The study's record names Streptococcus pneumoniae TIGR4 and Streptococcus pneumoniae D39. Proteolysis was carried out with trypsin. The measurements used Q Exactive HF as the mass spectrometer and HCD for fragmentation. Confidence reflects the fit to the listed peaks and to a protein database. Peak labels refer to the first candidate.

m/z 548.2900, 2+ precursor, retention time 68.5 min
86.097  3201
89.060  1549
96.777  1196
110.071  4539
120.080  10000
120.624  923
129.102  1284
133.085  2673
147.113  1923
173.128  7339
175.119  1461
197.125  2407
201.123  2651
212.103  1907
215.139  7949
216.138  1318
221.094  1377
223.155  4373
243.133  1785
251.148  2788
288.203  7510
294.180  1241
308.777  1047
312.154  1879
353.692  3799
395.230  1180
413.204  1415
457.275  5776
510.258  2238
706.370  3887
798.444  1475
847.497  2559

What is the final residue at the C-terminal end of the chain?
K = lysine.

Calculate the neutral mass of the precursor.
Neutral mass: 1094.565 Da; formula: (m/z − 1.00728) × 2.

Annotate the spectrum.
147.113: y1 +K, 294.180: y2 +F, 395.230: y3 +T, 510.258: y4 +D, 706.370: y6 +PV, 353.692: y6(2+), 243.133: b2 +EI, 129.102: y1-H2O, 215.139: a2, 312.154: PVD internal, 413.204: PVDT internal, 86.097: imm. L/I, 120.080: imm. F

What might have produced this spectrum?
EIFPVDTFK - almost certain, 99%

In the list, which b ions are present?
b2.

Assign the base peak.
The peak at m/z 120.080 is imm. F: the immonium ion of phenylalanine.

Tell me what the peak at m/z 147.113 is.
At m/z 147.113: y1, corresponding to the last residue (K), charge 1+.